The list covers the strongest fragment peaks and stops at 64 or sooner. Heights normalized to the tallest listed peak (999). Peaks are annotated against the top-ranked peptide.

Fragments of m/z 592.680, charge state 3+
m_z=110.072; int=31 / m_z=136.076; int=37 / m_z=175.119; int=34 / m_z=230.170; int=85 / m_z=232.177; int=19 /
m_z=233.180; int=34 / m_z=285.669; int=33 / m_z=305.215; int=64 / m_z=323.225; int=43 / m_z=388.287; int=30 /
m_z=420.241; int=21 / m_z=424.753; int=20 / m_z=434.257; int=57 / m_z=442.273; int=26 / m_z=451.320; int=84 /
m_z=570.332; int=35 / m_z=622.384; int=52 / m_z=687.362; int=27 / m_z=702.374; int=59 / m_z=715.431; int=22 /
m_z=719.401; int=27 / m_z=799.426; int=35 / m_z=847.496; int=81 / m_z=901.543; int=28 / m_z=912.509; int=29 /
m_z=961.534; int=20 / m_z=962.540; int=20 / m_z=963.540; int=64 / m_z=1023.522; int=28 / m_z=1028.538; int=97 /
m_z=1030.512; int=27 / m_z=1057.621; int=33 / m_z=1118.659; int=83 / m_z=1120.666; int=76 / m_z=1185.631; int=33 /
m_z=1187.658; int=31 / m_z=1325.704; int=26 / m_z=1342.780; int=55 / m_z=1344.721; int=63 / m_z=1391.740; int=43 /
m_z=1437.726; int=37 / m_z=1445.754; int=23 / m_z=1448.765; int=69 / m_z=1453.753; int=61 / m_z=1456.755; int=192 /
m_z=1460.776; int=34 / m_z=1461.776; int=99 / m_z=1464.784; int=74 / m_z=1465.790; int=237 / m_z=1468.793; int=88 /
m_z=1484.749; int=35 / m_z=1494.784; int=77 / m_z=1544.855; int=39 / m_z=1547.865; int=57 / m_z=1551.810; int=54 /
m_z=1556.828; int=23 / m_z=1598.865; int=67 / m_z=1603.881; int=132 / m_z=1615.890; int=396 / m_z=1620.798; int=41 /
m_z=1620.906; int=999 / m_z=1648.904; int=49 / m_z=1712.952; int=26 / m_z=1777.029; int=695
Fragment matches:
mz,ion
305.215,tag ion
434.257,b1
451.320,y1
622.384,y3
702.374,b3-17
719.401,b3
799.426,b4-17
847.496,y5
912.509,b5-17
1325.704,b9
1342.780,y9
Possible peptides:
- [TMTpro]-EERPLPQGNK[TMTpro] (90%)
Molecular formula: C65[13C]14H132N18[15N]4O23 | Calculated monoisotopic mass: 1775.0187 Da | Intensity explained: 11% | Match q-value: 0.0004 | Protein: Transforming growth factor beta receptor type 3 isoform X1 (TGFBR3, A0A9F2KWS4) | Taxon: Python bivittatus

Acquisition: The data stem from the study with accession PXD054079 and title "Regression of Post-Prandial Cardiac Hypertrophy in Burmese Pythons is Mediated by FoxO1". Source organism: Python bivittatus. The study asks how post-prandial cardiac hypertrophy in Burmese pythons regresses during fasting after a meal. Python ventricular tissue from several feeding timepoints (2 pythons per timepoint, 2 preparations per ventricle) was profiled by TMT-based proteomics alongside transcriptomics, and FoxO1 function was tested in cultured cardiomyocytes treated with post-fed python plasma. Recorded for this sample: material: heart ventricle tissue; mixed: pooled feeding timepoints (TMT multiplex). Proteolysis was carried out with trypsin. The instrument was Q Exactive HF-X. Fragment m/z values are singly charged equivalents where a charge could be assigned, and as recorded otherwise.